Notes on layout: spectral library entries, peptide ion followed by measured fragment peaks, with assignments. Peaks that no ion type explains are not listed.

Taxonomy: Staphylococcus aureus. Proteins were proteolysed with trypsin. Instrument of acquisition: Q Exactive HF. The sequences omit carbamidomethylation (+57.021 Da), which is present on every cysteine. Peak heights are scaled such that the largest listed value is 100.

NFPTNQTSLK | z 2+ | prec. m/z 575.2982
<120.081, 100> imm(F)
<234.124, 93> a2
<86.097, 24> imm(L/I)
<147.113, 24> y1
<129.103, 23> y1-H2O
<888.479, 23> y8
<791.426, 18> y7
<84.081, 15> imm(K-NH3)
<130.087, 13> y1-NH3
<690.379, 13> y6
<243.109, 12> int(NQ)
<171.113, 12> int(PT-CO)
<448.277, 11> y4
<347.229, 10> y3
<444.744, 9> y8++
<441.209, 8> int(PTNQ)
<199.108, 8> int(PT)
<260.197, 7> y2
<87.056, 6> a1
<313.151, 6> int(PTN)
<201.124, 5> int(SL)
<295.141, 4> int(PTN-H2O)
<344.154, 4> int(TNQ)
<84.045, 4> imm(Q-NH3)
<262.117, 4> b2
<559.309, 4> y5-NH3
<542.257, 3> int(PTNQT)
<101.071, 3> imm(Q)
<212.103, 3> int(QT-H2O)
<326.146, 3> int(TNQ-H2O)
<673.350, 3> y6-NH3
<181.097, 3> int(PT-H2O)
<230.113, 3> int(QT)
<870.470, 3> y8-H2O
<871.460, 3> y8-NH3
<173.129, 3> int(SL-CO)
<216.099, 2> int(TN)
Estimated probability: 99%

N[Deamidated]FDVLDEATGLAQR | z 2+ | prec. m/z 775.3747
<378.130, 100> b3
<235.108, 71> a2
<960.475, 62> y9
<1073.558, 54> y10
<263.103, 54> b2
<120.081, 39> imm(F)
<845.448, 37> y8
<175.119, 34> y1
<716.406, 30> y7
<645.368, 25> y6
<544.320, 22> y5
<187.108, 18> int(DV-CO)
<374.215, 14> y3
<201.123, 11> int(LD-CO)
<215.102, 9> int(DV)
<229.118, 9> int(LD)
<1287.659, 9> y12
<158.092, 9> y1-NH3
<827.443, 9> y8-H2O
<477.197, 8> b4
<360.120, 8> b3-H2O
<449.203, 7> a4
<200.103, 7> int(AQ)
<1172.625, 7> y11
<201.087, 6> int(EA)
<112.087, 6> imm(R-NH3)
<245.093, 6> b2-H2O
<171.113, 5> int(GL)
<143.118, 5> int(GL-CO)
<362.172, 5> int(FDV)
<245.077, 5> int(DE)
<303.177, 5> y2
<487.296, 5> y4
<159.077, 4> int(TG)
<328.186, 4> int(DVL)
<217.082, 4> int(DE-CO)
Estimated probability: 98%

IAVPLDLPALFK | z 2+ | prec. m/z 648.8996
<185.129, 100> b2
<575.355, 50> y5
<326.171, 46> int(PLD)
<183.149, 39> int(PL-CO)
<157.134, 37> a2
<120.081, 33> imm(F)
<282.181, 24> int(LPA)
<803.466, 23> y7
<294.181, 19> y2
<1013.603, 17> y9
<916.550, 16> y8
<688.439, 15> y6
<169.097, 15> int(PA)
<439.255, 13> int(PLDL)
<147.113, 12> y1
<211.144, 12> int(PL)
<129.102, 11> y1-H2O
<607.344, 10> int(PLDLPA)
<407.265, 9> y3
<397.208, 9> int(DLPA)
<429.249, 8> int(PALF)
<130.087, 7> y1-NH3
<507.306, 7> y9++
<143.118, 7> int(AV-CO)
<141.102, 4> int(PA-CO)
<169.134, 4> int(VP-CO)
<284.197, 4> b3
<201.123, 4> int(LD-CO)
<536.307, 4> int(PLDLP)
<229.118, 3> int(LD)
<395.265, 3> int(LPAL)
<171.113, 3> int(AV)
<276.171, 3> y2-H2O
<478.304, 2> y4
<233.165, 2> int(LF-CO)
<197.129, 2> int(VP)
<261.159, 1> int(LF)
Estimated probability: 99%